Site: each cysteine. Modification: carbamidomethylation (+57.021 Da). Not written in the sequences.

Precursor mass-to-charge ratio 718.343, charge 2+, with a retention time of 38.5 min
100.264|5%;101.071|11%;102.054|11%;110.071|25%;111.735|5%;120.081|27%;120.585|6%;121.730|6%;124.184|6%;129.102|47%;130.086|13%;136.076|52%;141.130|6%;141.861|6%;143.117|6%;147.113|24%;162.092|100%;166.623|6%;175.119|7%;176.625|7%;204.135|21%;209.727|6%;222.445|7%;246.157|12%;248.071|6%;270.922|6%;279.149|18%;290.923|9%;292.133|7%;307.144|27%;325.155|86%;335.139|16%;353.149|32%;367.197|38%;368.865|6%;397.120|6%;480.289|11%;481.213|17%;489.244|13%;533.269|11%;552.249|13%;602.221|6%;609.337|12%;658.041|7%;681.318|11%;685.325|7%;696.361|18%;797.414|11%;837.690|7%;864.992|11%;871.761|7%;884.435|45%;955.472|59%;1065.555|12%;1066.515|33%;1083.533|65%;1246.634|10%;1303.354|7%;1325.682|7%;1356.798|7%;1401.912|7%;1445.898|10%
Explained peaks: 101.071 imm Q, 102.054 imm E, 120.081 imm F, 129.102 y1-H2O, 130.086 y1-NH3, 136.076 imm Y, 147.113 y1, 162.092 a1, 204.135 y2, 325.155 a2, 335.139 b2-H2O, 353.149 b2, 367.197 y3, 480.289 y4, 481.213 b3, 533.269 y10-H2O^2+, 552.249 b4, 696.361 y6, 797.414 y7, 884.435 y8, 955.472 y9, 1066.515 y10-NH3, 1083.533 y10
Proposed peptides:
  (ac)-FYQASTSELYGK [confident]
Elemental formula: C66H94N14O22 | Theoretical neutral mass: 1434.6667 Da | Bonds covered: 9 of 11 | Protein: GDP-mannose 4,6 dehydratase (GMDS, O60547) | Protein positions: 150-161 | Residues whose order the peaks leave open: F1-Y2, S7-E8

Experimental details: Sample species: Homo sapiens. Digestion protease: trypsin. Fragmentation was done with HCD.